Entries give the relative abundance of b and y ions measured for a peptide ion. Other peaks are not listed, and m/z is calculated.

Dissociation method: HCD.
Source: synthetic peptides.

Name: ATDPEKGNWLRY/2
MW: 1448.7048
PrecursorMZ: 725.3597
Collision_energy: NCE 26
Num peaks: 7
581.804 100 y9 2+
634.823 11 b11 2+
639.317 22 y10 2+
689.841 11 y11 2+
808.410 28 y6
936.505 11 y7
1162.600 11 y9

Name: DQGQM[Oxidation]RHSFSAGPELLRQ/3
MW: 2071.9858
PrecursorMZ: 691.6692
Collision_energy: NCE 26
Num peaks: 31
147.076 100 y1
244.093 41 b2
303.178 9 y2
378.224 41 y6 2+
406.735 5 y7 2+
416.262 14 y3
435.188 27 b7 2+
478.704 50 b8 2+
485.769 5 y9 2+
529.346 23 y4
552.238 36 b9 2+
595.754 50 b10 2+
631.273 55 b11 2+
659.783 59 b12 2+
671.349 14 y12 2+
749.400 9 y13 2+
755.441 68 y6
772.831 5 b14 2+
812.462 91 y7
822.917 14 y14 2+
829.373 9 b15 2+
869.368 14 b7
883.500 64 y8
885.915 9 b16 2+
886.947 18 y15 2+
915.457 64 y16 2+
963.966 23 b17 2+
970.532 55 y9
979.487 9 y17 2+
1117.600 23 y10
1204.632 9 y11

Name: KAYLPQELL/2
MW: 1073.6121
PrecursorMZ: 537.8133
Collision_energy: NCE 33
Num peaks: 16
132.102 32 y1
200.139 4 b2
245.186 22 y2
287.173 3 b5 2+
351.203 7 b6 2+
363.203 7 b3
374.229 1 y3
415.724 10 b7 2+
472.266 1 b8 2+
476.287 77 b4
573.340 11 b5
599.340 19 y5
701.398 36 b6
712.424 2 y6
830.441 100 b7
943.525 18 b8

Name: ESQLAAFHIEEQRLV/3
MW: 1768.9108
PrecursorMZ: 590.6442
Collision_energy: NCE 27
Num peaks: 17
118.086 3 y1
217.082 2 b2
345.140 4 b3
387.271 1 y3
458.225 2 b4
512.283 20 y8 2+
515.330 4 y4
585.817 22 y9 2+
621.336 51 y10 2+
644.373 5 y5
656.854 100 y11 2+
713.396 52 y12 2+
773.415 13 y6
777.425 10 y13 2+
820.941 4 y14 2+
886.499 10 y7
1023.558 4 y8

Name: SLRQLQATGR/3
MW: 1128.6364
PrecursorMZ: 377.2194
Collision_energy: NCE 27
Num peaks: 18
167.098 2 y3 2+
175.119 9 y1
201.123 9 b2
202.616 1 y4 2+
232.140 11 y2
243.145 9 b4 2+
299.687 7 b5 2+
333.188 35 y3
357.224 11 b3
363.716 4 b6 2+
404.225 100 y4
465.267 47 y8 2+
485.283 40 b4
521.809 7 y9 2+
532.284 23 y5
598.367 33 b5
645.368 2 y6
726.426 6 b6

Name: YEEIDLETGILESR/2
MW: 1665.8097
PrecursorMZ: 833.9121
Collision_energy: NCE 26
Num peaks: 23
175.119 4 y1
262.151 15 y2
293.113 64 b2
391.194 15 y3
422.156 73 b3
504.278 25 y4
535.240 12 b4
617.362 7 y5
650.267 19 b5
674.383 37 y6
763.351 6 b6
775.431 52 y7
892.393 3 b7
904.473 65 y8
993.441 3 b8
1017.557 40 y9
1050.463 2 b9
1132.584 100 y10
1163.547 4 b10
1245.668 37 y11
1374.711 32 y12
1405.673 1 b12
1503.754 2 y13

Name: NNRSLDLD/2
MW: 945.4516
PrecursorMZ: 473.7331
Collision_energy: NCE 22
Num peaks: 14
134.045 26 y1
229.093 2 b2
247.129 26 y2
350.672 20 b6 2+
362.156 5 y3
385.194 6 b3
407.214 28 b7 2+
472.226 4 b4
562.272 1 y5
585.310 20 b5
700.337 100 b6
718.373 7 y6
813.421 31 b7
832.416 3 y7

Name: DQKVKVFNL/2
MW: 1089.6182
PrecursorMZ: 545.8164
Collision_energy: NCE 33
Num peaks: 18
132.102 40 y1
244.093 100 b2
246.145 58 y2
349.713 4 b6 2+
372.188 15 b3
393.213 15 y3
423.248 22 b7 2+
424.274 20 y7 2+
471.256 71 b4
488.303 22 y8 2+
492.282 7 y4
599.351 13 b5
620.377 61 y5
698.420 36 b6
719.445 81 y6
845.488 40 b7
847.540 98 y7
959.531 13 b8

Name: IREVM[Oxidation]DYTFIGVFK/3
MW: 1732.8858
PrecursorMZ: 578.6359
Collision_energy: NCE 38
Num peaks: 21
147.113 41 y1
197.128 10 y3 2+
249.655 3 b4 2+
282.181 2 y5 2+
294.181 82 y2
323.173 13 b5 2+
380.687 12 b6 2+
393.250 12 y3
399.235 23 b3
450.271 68 y4
498.303 66 b4
512.742 6 b8 2+
563.355 41 y5
645.339 28 b5
710.424 37 y6
760.366 100 b6
811.471 41 y7
923.429 8 b7
974.535 3 y8
1024.477 5 b8
1171.545 3 b9

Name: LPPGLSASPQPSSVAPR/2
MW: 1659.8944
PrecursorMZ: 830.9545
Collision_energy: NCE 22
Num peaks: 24
211.144 22 b2
272.172 5 y2
308.197 2 b3
343.209 7 y3
365.218 4 b4
478.302 15 b5
529.309 1 y5
565.334 6 b6
636.372 13 b7
713.394 10 y7
723.404 22 b8
725.886 40 y15 2+
774.412 100 y16 2+
938.505 28 y9
948.515 7 b10
1025.537 18 y10
1096.575 9 y11
1132.600 2 b12
1183.607 13 y12
1296.691 1 y13
1318.700 3 b14
1353.712 3 y14
1389.737 4 b15
1450.765 33 y15

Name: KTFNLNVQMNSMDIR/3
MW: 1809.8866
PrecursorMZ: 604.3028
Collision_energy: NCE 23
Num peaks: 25
175.119 3 y1
230.150 1 b2
288.203 8 y2
359.698 6 b6 2+
368.176 2 y6 2+
403.230 4 y3
409.232 9 b7 2+
433.697 3 y7 2+
473.261 6 b8 2+
491.261 3 b4
497.726 2 y8 2+
534.270 6 y4
538.781 4 b9 2+
547.260 2 y9 2+
595.803 8 b10 2+
604.345 100 b5
621.302 13 y5
639.319 4 b11 2+
718.388 14 b6
735.345 21 y6
817.457 10 b7
866.386 18 y7
945.515 10 b8
994.444 5 y8
1076.556 3 b9

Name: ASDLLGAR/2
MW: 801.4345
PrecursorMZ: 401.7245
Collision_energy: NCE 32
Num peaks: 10
159.076 22 b2
175.119 30 y1
246.156 5 y2
274.103 39 b3
303.178 77 y3
387.187 6 b4
416.262 100 y4
529.346 64 y5
644.373 74 y6
731.405 31 y7

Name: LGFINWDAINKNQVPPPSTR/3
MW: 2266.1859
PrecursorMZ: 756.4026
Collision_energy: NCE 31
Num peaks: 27
171.113 3 b2
175.119 5 y1
279.156 7 y5 2+
318.181 15 b3
327.682 15 y6 2+
431.265 1 b4
460.251 7 y4
498.267 2 y9 2+
557.304 12 y5
654.357 100 y6
693.862 2 b12 2+
711.397 2 y13 2+
731.388 2 b6
753.425 8 y7
757.891 2 b13 2+
768.910 3 y14 2+
846.414 2 b7
861.950 2 y15 2+
881.484 4 y8
917.452 2 b8
918.971 5 y16 2+
975.513 3 y17 2+
995.527 6 y9
996.521 2 b18 2+
1077.558 1 y19 2+
1123.622 2 y10
1237.665 2 y11